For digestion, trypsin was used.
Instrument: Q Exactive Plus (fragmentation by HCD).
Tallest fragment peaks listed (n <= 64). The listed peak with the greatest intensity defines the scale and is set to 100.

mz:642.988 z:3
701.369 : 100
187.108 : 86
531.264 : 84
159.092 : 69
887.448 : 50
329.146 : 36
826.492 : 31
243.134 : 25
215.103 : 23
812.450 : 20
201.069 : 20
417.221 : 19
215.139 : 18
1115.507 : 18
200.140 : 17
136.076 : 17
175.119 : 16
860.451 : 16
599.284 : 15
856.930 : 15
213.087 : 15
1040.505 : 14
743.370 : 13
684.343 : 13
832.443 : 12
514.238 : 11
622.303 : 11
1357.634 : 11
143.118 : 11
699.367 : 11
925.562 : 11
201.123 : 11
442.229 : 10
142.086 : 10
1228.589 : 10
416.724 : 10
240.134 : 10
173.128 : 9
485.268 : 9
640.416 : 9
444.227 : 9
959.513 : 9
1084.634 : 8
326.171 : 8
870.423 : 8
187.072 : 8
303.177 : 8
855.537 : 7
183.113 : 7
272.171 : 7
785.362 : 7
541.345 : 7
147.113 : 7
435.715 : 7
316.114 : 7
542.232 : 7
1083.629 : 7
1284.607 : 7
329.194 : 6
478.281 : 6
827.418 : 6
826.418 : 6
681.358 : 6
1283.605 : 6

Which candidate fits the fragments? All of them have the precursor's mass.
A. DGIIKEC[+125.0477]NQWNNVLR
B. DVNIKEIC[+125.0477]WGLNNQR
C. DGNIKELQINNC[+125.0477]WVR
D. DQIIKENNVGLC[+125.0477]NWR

Option B, DVNIKEIC[+125.0477]WGLNNQR. Matches among the b and y ions: 1 for A, 19 for B, 1 for C and 1 for D.

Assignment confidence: very strong
Fragment ions: 701.37 is y6, 187.11 is a2, 531.26 is y4, 159.09 is imm W, 887.45 is y7, 329.15 is b3, 243.13 is int EI, 215.10 is b2, 812.45 is b7, 417.22 is y3, 215.14 is int EI-CO, 1115.51 is y8, 175.12 is y1, 599.28 is int KEIC[+125.0477], 856.93 is y13^2, 1040.51 is b8, 743.37 is y11^2, 684.34 is y6-NH3, 514.24 is y4-NH3, 1357.63 is y10, 699.37 is b6, 442.23 is b4, 1228.59 is y9, 485.27 is int NIKE, 444.23 is y7^2, 870.42 is y7-NH3, 303.18 is y2, 435.72 is y7-NH3^2, 1284.61 is b10+i, 681.36 is b6-H2O, 1283.61 is b10